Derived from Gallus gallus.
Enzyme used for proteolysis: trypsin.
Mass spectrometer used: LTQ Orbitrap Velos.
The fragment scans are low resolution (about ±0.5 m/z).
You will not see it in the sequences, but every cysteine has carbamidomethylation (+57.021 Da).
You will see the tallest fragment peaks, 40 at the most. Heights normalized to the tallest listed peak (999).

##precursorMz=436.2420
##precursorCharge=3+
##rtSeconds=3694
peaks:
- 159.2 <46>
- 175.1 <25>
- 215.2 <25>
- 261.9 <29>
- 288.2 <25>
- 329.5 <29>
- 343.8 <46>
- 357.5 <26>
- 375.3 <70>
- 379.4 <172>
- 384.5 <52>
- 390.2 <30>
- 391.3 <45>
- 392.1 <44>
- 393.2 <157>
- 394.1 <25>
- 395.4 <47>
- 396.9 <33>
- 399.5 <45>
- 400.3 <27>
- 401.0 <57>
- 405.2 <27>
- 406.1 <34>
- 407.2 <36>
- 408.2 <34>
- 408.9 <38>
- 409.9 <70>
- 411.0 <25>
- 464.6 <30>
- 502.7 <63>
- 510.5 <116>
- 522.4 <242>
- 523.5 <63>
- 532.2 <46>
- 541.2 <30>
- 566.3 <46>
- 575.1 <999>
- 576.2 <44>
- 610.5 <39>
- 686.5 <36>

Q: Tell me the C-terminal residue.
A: Arginine (R).

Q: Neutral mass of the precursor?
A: Taking the proton mass 1.00728 off the m/z and then multiplying by 3 gives 1305.704 Da.

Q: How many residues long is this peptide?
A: Residue count: 11.

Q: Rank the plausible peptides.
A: SAEERLVFSLR [high]

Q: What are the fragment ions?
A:
* 175.1 = y1+ +R
* 375.3 = y3+ +SL
* 522.4 = y4+ +F
* 575.1 = y9++
* 610.5 = y10++ +A
* 159.2 = b2+ +SA
* 686.5 = b6+
* 393.2 = b7++ +V
* 510.5 = b9++ or y8++
* 523.5 = y4+ isotope

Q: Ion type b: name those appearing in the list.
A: b2, b6 and b7.